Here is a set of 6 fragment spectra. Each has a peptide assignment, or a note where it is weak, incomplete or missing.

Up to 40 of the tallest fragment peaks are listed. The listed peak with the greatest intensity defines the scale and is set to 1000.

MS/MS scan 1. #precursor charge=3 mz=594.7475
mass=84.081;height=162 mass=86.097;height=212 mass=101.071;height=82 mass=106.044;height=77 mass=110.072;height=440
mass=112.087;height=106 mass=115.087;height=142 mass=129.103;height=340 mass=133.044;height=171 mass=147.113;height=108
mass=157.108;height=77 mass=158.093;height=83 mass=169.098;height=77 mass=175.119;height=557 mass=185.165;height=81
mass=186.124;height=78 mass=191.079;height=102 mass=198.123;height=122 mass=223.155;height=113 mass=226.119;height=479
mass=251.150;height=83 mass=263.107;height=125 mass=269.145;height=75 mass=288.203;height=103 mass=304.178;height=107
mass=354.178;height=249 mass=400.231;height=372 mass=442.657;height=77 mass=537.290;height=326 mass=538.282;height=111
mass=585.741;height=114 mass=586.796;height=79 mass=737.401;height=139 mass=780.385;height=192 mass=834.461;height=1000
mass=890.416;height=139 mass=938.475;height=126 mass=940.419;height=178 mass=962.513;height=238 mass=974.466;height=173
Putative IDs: not identified

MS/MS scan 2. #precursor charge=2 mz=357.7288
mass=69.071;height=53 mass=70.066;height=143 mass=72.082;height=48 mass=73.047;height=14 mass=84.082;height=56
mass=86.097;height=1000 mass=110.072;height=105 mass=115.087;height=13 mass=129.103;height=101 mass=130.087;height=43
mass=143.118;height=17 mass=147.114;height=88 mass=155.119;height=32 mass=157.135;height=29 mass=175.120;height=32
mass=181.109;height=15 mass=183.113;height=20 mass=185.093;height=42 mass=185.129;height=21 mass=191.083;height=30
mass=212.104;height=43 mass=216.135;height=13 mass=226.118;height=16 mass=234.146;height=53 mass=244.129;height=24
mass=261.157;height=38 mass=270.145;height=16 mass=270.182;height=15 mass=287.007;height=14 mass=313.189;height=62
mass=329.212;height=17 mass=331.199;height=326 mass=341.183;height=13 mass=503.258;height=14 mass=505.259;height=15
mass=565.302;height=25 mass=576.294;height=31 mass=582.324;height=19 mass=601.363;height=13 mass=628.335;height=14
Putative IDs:
1. LAVAAAAK: possible
Explained peaks: {"y1": 147.114, "y5^2+": 216.135, "y7": 601.363, "b2": 185.129, "y1-H2O": 129.103, "y1-NH3": 130.087, "a2": 157.135, "int. AVAA": 313.189, "imm(V)": 72.082, "imm(K-NH3)": 84.082, "imm(L/I)": 86.097}

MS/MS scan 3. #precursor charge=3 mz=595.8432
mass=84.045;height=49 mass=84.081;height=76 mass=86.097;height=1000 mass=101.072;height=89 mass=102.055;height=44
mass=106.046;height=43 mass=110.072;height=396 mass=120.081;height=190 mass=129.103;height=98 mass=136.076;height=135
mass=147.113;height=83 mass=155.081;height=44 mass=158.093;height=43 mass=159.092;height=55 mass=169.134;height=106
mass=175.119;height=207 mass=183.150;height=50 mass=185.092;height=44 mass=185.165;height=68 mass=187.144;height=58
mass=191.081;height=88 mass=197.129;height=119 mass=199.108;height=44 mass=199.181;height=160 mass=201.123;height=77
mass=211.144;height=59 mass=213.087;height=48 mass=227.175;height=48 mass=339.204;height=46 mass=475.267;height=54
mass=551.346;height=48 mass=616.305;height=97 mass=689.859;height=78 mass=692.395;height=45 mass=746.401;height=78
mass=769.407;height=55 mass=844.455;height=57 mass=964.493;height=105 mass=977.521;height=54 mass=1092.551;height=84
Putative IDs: unassigned

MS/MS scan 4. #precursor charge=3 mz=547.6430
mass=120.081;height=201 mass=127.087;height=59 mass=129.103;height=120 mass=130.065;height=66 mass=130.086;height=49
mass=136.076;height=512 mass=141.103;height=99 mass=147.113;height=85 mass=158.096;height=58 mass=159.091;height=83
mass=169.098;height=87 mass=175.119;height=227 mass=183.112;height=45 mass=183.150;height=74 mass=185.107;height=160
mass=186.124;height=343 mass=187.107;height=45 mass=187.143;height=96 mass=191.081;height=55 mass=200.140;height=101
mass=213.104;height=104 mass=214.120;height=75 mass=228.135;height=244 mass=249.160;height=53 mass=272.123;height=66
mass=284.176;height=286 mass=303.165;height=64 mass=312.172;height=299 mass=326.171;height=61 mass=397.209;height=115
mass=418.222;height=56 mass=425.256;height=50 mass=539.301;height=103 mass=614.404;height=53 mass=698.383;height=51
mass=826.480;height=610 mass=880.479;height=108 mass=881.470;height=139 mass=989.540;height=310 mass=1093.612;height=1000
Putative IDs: unknown

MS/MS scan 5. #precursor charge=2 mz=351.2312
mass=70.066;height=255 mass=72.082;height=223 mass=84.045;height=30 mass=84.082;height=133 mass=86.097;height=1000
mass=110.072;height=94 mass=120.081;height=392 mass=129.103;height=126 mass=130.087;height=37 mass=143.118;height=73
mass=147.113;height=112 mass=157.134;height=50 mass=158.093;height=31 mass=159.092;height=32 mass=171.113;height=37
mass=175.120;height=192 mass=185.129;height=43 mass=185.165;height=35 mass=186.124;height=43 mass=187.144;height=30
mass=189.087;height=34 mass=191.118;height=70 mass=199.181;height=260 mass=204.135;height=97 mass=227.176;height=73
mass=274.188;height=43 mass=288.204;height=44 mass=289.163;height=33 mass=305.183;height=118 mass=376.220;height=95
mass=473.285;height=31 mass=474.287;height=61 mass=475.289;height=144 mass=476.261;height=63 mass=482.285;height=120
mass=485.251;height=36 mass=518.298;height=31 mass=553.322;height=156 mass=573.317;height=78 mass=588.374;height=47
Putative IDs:
1. LLVATGK: confident
Explained peaks: {"y1": 147.113, "y2": 204.135, "y3": 305.183, "y4": 376.220, "y5": 475.289, "y6": 588.374, "b2": 227.176, "y1-H2O": 129.103, "y1-NH3": 130.087, "y2-H2O": 186.124, "a2": 199.181, "int. VA-CO": 143.118, "int. VA": 171.113, "imm(V)": 72.082, "imm(K-NH3)": 84.082, "imm(L/I)": 86.097}

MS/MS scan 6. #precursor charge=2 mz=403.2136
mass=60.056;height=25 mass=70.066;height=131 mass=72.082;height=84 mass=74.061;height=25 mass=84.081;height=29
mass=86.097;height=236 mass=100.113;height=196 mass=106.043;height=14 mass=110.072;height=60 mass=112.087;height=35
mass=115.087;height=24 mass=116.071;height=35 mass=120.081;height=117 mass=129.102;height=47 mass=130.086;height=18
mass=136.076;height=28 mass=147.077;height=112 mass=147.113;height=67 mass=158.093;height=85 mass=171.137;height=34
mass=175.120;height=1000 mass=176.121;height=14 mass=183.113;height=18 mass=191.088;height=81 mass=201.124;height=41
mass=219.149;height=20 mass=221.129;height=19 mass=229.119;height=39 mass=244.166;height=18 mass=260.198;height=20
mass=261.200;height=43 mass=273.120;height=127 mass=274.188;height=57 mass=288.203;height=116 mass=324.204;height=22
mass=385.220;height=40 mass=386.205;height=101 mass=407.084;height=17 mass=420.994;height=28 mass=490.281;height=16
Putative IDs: no reliable match

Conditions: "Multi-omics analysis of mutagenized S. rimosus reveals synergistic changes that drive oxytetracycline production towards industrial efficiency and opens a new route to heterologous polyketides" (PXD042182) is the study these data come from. The sample analysed here came from Streptomyces rimosus subsp. rimosus. Proteins were proteolysed with trypsin. Spectra were acquired on Q Exactive HF. Note that fragments of known charge are reported as if singly charged.